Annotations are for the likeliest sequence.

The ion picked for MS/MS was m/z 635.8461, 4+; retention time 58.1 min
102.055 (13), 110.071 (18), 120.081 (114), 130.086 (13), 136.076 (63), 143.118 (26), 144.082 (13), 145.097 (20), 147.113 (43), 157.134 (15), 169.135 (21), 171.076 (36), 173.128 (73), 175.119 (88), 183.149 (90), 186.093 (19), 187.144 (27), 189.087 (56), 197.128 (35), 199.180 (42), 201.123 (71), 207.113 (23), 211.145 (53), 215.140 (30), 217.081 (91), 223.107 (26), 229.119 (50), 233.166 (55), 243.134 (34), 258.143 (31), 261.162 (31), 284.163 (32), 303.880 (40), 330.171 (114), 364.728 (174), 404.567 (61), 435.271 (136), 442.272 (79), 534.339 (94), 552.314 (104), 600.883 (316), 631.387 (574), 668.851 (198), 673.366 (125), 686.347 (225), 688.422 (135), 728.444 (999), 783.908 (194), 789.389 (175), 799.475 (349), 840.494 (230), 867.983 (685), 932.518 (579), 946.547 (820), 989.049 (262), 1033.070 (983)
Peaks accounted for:
102.055 → E immonium
110.071 → H immonium
120.081 → F immonium
169.135 → internal-PV-CO
173.128 → internal-SL-CO
175.119 → y1
183.149 → internal-PL-CO
189.087 → a2
197.128 → internal-PV
201.123 → internal-SL
211.145 → internal-PL
215.140 → internal-LE-CO
217.081 → b2
229.119 → internal-DL
243.134 → internal-LE
330.171 → b3
364.728 → y6²⁺
435.271 → y3
534.339 → y4
631.387 → y5
728.444 → y6
789.389 → b14-NH3²⁺
799.475 → y7
867.983 → y15²⁺
932.518 → y16²⁺
946.547 → y8
989.049 → y17²⁺
Best candidate: TDLFSLEGLDRHPLFAPPVFIR
Chance of being right: 0.99
Alternatives: none
Chemical formula: C120H182N30O31; Theoretical neutral mass: 2539.3587 Da; Precursor error: -1.4 ppm; Intensity explained: 64%; Bonds covered: 12 of 21; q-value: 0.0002; Residues the ladder does not order: T1-D2, F4-S5, G8-L14, F20-I21

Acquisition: The sample comes from Polytomella sp. SAG 198.80. Sample details: strain: SAG 198.80; material: cells; medium: HAP medium with acetate (1 gC/L); time: exponential growth phase. Enzyme: trypsin. MS instrument: Q Exactive HF.